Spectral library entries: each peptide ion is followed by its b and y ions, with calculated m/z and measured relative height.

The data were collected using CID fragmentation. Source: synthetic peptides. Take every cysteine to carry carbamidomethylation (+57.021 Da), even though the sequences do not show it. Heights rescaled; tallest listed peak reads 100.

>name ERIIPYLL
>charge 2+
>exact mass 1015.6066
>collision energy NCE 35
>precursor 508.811
m/z	relative abundance	ion
885.519	22.00	b7
772.435	17.00	b6
443.263	100.00	b7(2+)
408.249	1.00	y3
399.235	7.00	b3
386.721	3.00	b6(2+)
286.151	3.00	b2
245.186	6.00	y2

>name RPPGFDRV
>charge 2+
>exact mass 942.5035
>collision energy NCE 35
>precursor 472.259
m/z	relative abundance	ion
787.410	66.02	y7
690.357	39.99	y6
670.331	100.00	b6
593.304	3.00	y5
555.304	7.00	b5
413.720	91.99	b7(2+)
408.235	2.00	b4
394.208	31.01	y7(2+)
389.214	1.00	y3
351.214	1.00	b3
345.682	7.00	y6(2+)
335.669	1.00	b6(2+)
274.187	73.00	y2
254.161	45.00	b2

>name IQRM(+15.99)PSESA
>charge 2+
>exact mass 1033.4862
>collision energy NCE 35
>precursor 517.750
m/z	relative abundance	ion
921.409	4.00	y8
858.414	43.99	b7
793.351	60.99	y7
729.371	23.00	b6
642.339	3.00	b5
637.250	5.00	y6
545.286	32.01	b4
490.214	28.00	y5
473.227	100.00	b8(2+)
461.208	15.00	y8(2+)
429.711	49.00	b7(2+)
398.251	18.99	b3
393.162	1.00	y4
365.189	4.00	b6(2+)
306.130	5.00	y3
242.150	17.00	b2
177.087	14.00	y2

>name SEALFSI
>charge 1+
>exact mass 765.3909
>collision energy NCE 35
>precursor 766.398
m/z	relative abundance	ion
635.304	81.98	b6
550.324	14.00	y5
548.271	100.00	b5
479.286	8.00	y4
401.203	24.00	b4
366.202	10.00	y3
288.119	18.99	b3
217.082	3.00	b2

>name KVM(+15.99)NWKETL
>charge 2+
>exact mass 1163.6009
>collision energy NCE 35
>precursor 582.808
m/z	relative abundance	ion
1036.513	26.66	y8
1033.514	1.33	b8
937.445	30.66	y7
932.466	32.01	b7
803.423	74.66	b6
790.409	13.33	y6
676.366	21.34	y5
675.328	48.00	b5
518.760	5.33	y8(2+)
517.260	100.00	b8(2+)
490.287	29.32	y4
489.249	8.00	b4
469.226	8.00	y7(2+)
466.737	65.33	b7(2+)
402.215	4.00	b6(2+)
375.206	13.33	b3
362.192	9.33	y3
233.150	32.01	y2
228.171	5.33	b2

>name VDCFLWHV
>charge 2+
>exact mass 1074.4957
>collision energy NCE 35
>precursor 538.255
m/z	relative abundance	ion
976.435	18.99	y7
958.424	9.00	b7
861.408	75.00	y6
821.365	22.00	b6
701.377	58.98	y5
635.286	37.99	b5
554.309	56.98	y4
522.202	18.01	b4
488.721	48.00	y7(2+)
479.716	100.00	b7(2+)
441.224	87.99	y3
431.207	97.02	y6(2+)
375.133	41.99	b3
277.658	3.00	y4(2+)
255.145	31.01	y2
215.103	30.00	b2

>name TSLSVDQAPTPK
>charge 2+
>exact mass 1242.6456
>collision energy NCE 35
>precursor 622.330
m/z	relative abundance	ion
1055.573	14.00	y10
1000.495	18.99	b10
942.489	71.00	y9
899.447	3.00	b9
855.457	41.99	y8
802.394	26.00	b8
756.389	100.00	y7
731.357	8.00	b7
641.362	18.01	y6
603.298	10.00	b6
571.806	4.00	y11(2+)
528.290	62.01	y10(2+)
513.303	34.01	y5
488.271	9.00	b5
471.748	5.00	y9(2+)
442.266	52.98	y4
428.232	2.00	y8(2+)
389.203	10.00	b4
345.213	5.00	y3
321.184	3.00	y6(2+)
302.171	4.00	b3
244.166	15.00	y2
189.087	2.00	b2

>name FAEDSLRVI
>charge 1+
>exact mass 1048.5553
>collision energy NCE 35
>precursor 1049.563
m/z	relative abundance	ion
918.468	18.01	b8
902.494	3.00	y8
831.457	4.00	y7
819.400	50.00	b7
702.414	35.01	y6
663.298	4.00	b6
587.388	100.00	y5
550.214	2.00	b5
500.355	4.00	y4
463.182	5.00	b4
387.271	3.00	y3
348.155	1.00	b3

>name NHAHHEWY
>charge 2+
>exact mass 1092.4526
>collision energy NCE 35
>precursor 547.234
m/z	relative abundance	ion
912.386	1.00	b7
842.358	18.01	y6
771.321	8.00	y5
726.307	70.02	b6
634.262	10.00	y4
597.264	15.00	b5
497.203	5.00	y3
490.212	24.00	y7(2+)
460.205	13.00	b4
456.697	100.00	b7(2+)
386.164	1.00	y5(2+)
368.160	20.00	y2
363.657	11.00	b6(2+)
323.146	7.00	b3
299.136	2.00	b5(2+)
252.109	18.01	b2
182.081	4.00	y1

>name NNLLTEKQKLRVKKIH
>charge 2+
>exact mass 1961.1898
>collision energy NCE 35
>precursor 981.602
m/z	relative abundance	ion
1807.128	3.00	b15
1694.044	5.00	b14
1621.027	1.00	y13
1565.949	10.00	b13
1507.943	4.00	y12
1437.854	4.00	b12
1406.895	3.00	y11
1338.785	4.00	b11
1277.853	7.00	y10
1182.684	3.00	b10
1149.758	7.00	y9
1069.600	2.00	b9
1021.699	5.00	y8
941.505	4.00	b8
924.581	5.00	y15(2+)
904.067	100.00	b15(2+)
893.604	6.00	y7
867.559	3.00	y14(2+)
847.525	35.01	b14(2+)
813.446	1.00	b7
811.017	3.00	y13(2+)
783.478	16.00	b13(2+)
780.520	7.00	y6
754.475	2.00	y12(2+)
624.419	2.00	y5
525.351	2.00	y4
397.256	3.00	y3
342.177	3.00	b3

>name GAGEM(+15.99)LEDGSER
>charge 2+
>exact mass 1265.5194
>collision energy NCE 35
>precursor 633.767
m/z	relative abundance	ion
1138.468	6.00	y10
1092.415	8.00	b11
1081.447	2.00	y9
963.372	6.00	b10
952.404	62.01	y8
876.340	4.00	b9
819.319	30.00	b8
805.369	77.98	y7
704.292	26.00	b7
692.285	100.00	y6
605.256	13.00	y11(2+)
575.249	30.00	b6
569.738	58.98	y10(2+)
563.242	100.00	y5
541.227	15.00	y9(2+)
476.706	21.00	y8(2+)
462.165	16.00	b5
448.215	68.02	y4
391.194	13.00	y3
346.646	1.00	y6(2+)
315.130	9.00	b4
304.162	15.00	y2
186.087	1.00	b3